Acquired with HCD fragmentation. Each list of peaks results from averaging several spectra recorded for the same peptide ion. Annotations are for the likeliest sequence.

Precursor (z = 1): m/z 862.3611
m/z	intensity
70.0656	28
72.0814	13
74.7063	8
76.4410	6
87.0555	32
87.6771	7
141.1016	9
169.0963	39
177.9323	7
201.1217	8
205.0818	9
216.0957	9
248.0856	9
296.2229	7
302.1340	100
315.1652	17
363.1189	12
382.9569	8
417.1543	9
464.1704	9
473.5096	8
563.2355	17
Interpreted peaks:
205.0818	y2 +AD
302.1340	y3 +P
417.1543	y4 +D
201.1217	b2 +VT
315.1652	b3 +N
141.1016	int. PA-CO
169.0963	int. PA
216.0957	int. TN
70.0656	imm. P
72.0814	imm. V
87.0555	imm. N
Top candidate: VTNMDPAD (99%)
Modified residues: none
Elemental formula: C34H55N9O15S
Monoisotopic mass: 861.3538 Da
Backbone bonds with an ion: 5 of 7